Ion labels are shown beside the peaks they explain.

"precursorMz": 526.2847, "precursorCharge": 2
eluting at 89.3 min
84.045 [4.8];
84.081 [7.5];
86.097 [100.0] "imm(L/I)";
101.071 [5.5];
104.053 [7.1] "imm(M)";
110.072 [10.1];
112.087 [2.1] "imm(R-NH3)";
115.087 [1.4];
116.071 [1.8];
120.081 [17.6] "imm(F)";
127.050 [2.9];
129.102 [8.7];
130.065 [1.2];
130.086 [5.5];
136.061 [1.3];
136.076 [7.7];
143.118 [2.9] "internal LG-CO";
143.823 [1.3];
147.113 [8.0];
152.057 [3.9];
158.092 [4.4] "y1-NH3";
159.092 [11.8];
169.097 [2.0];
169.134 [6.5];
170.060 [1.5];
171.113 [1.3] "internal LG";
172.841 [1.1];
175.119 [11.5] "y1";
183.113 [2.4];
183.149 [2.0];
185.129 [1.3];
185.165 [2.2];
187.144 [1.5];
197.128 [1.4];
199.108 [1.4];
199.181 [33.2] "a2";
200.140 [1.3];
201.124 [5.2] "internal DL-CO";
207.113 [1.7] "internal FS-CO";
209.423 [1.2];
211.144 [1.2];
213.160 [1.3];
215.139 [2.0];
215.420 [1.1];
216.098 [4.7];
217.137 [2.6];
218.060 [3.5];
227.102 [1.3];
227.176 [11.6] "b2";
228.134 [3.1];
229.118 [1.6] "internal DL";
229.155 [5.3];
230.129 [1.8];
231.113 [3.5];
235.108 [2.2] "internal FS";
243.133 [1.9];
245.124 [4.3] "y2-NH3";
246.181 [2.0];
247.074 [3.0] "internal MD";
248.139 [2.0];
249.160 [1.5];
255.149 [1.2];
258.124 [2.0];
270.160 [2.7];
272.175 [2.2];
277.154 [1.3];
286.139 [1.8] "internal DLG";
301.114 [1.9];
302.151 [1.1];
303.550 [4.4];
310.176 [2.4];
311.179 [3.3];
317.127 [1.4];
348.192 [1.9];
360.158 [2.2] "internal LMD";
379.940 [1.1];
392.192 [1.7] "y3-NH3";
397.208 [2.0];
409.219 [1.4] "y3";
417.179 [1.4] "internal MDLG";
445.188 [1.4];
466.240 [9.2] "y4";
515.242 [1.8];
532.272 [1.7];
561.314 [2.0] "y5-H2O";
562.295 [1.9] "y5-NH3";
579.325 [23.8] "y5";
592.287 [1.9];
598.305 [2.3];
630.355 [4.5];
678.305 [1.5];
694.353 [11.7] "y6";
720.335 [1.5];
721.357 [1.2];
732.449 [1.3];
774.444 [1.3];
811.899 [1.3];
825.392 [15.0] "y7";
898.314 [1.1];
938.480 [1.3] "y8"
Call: LLMDLGFSR (confidence 99%)
Monoisotopic mass: 1050.5532 Da
Bonds covered: 7 of 8
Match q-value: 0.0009
Source protein: Energy-coupling factor transporter ATP-binding protein EcfA2 (ecfA2, Q99S48)
Species: Staphylococcus aureus

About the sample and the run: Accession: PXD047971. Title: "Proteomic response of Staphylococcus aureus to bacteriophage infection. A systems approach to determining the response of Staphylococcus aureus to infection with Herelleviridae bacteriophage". The sample was prepared from Staphylococcus aureus. The study asks how a phage-resistant clinical Staphylococcus aureus strain of sequence type 239 responds to infection with a Herelleviridae phage. Exponential cultures were either infected with phage vB_SauM-515A1 at MOI 10 or left uninfected for 30 min, in three biological replicates, and analysed by proteomics alongside transcriptomics. The sample: strain: SA191REV (sequence type 239); material: cells; medium: LB. The peptides come from proteins digested with trypsin. Acquisition was done on Q Exactive HF.